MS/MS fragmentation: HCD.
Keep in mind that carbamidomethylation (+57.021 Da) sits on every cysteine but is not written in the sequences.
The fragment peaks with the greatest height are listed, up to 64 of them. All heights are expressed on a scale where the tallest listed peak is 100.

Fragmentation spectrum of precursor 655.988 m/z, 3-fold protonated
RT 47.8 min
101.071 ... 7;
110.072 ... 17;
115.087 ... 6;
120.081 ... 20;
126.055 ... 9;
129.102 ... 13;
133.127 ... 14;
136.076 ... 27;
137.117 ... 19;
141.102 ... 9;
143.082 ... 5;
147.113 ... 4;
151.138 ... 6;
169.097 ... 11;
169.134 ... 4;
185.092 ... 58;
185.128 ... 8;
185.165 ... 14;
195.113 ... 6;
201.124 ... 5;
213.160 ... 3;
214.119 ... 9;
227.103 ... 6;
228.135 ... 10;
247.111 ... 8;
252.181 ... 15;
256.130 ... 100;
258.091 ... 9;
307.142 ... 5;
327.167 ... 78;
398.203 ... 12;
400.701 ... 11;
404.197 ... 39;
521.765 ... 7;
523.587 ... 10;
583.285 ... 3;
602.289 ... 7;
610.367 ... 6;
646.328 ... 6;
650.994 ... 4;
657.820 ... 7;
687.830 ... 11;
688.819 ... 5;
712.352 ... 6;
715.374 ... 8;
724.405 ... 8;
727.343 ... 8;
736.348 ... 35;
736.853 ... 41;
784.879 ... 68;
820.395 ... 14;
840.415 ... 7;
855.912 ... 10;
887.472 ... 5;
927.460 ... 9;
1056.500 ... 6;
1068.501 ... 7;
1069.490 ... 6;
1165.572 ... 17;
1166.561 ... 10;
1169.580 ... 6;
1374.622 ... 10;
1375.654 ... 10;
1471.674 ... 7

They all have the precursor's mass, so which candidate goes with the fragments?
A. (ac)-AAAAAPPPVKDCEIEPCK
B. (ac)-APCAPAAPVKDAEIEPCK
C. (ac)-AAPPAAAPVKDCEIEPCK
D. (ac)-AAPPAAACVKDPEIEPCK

Choose A, (ac)-AAAAAPPPVKDCEIEPCK. Matched b and y ions: 15 for A, 4 for B, 7 for C and 7 for D.

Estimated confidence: near certain, 99%
Fragment matches: b3 256.130 | b4 327.167 | y13^2 784.879 | b2 185.092 | y12^2 M+1 736.853 | y3 404.197 | y12^2 736.348 | y14^2 820.395 | y1-18 129.102 | b5 398.203 | internal AP 169.097 | y11^2 687.830 | a3 228.135 | y11 1374.622 | y15^2 855.912 | internal PC 258.091 | internal AAA 214.119 | internal AP-28 141.102 | y12-18^2 727.343 | y12 1471.674 | y5 646.328 | internal AA-28 115.087 | internal EP 227.103 | internal PP 195.113 | y2 307.142 | internal AA 143.082 | y1 147.113